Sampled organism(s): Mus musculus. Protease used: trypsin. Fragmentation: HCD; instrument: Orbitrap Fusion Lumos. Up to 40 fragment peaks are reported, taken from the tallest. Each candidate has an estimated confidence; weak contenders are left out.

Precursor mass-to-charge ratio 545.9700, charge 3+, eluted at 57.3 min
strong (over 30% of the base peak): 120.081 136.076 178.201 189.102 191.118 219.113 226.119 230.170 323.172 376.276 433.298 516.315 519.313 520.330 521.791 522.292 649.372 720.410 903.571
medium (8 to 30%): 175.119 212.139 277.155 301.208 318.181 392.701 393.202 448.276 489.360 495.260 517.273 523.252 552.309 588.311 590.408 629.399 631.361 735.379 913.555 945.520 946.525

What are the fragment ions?
ion	m/z
imm F	120.08
y3	520.33
y1	376.28
y2	433.30
y5	720.41
cleaved tag	230.17
b2	219.11
y4	649.37
y8++ isotope	522.29
a2	191.12
y8++	521.79
imm Y	136.08
int PQ	226.12
int PPQ	323.17
b3	318.18
y7 isotope	946.53
y7	945.52
y4-H2O	631.36
int YL	277.16
int PPQAE	523.25

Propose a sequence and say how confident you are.
  FAVYLPPQAESGK[TMT6plex] (very strong)

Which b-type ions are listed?
b2 and b3.

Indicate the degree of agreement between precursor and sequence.
Theoretical m/z = 545.9696, thus error = +0.7 ppm.

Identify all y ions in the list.
y1, y2, y3, y4, y5, y7 and y8.

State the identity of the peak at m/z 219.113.
Assignment for m/z 219.113: b2, i.e. the first 2 residues (FA), charge 1+.